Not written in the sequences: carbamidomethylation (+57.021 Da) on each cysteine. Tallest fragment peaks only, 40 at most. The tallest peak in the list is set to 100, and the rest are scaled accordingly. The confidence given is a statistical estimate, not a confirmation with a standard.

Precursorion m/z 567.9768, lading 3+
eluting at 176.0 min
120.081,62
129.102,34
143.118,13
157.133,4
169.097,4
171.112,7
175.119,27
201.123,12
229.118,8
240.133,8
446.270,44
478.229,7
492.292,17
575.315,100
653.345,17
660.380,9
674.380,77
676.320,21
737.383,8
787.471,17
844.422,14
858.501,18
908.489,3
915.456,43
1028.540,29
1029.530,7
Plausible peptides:
  KYGEPTPAALVESALR, 0.99
Modified residues: none
Molecular formula: C76H124N20O24
Theoretical neutral mass: 1700.9097 Da
Precursor error: -0.7 ppm
Intensity explained: 70%
Backbone bonds with an ion: 8 of 15
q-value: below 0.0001
Protein match: 4-hydroxy-3-methylbut-2-en-1-yl diphosphate synthase (flavodoxin) (ispG, Q88PJ7)
Location: 148-163
Species: Pseudomonas putida
Observed mass: 1700.909 Da
Stretches of unproven order: K1-E4, P5-T6, P7-A8, S13-L15
Peak labels:
| m/z | ion |
|---|---|
| 175.119 | y1 +R |
| 446.270 | y4 +SAL |
| 575.315 | y5 +E |
| 674.380 | y6 +V |
| 787.471 | y7 +L |
| 858.501 | y8 +A |
| 478.229 | b4 |
| 676.320 | b6 +PT |
| 844.422 | b8 +PA |
| 915.456 | b9 +A |
| 1028.540 | b10 +L |
| 169.097 | PA internal |
| 201.123 | VE-CO internal |
| 229.118 | VE internal |
| 240.133 | PAA internal |

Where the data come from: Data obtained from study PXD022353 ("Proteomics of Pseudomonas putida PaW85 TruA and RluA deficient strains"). Organism of origin: Pseudomonas putida KT2440. Recorded for this sample: strain: PaW85 (KT2440 isogenic); material: whole cells; genotype: rluA deletion; medium: M9 glucose + casamino acids; time: mid-log phase. The sample was digested using trypsin. The measurements were made on LTQ Orbitrap XL.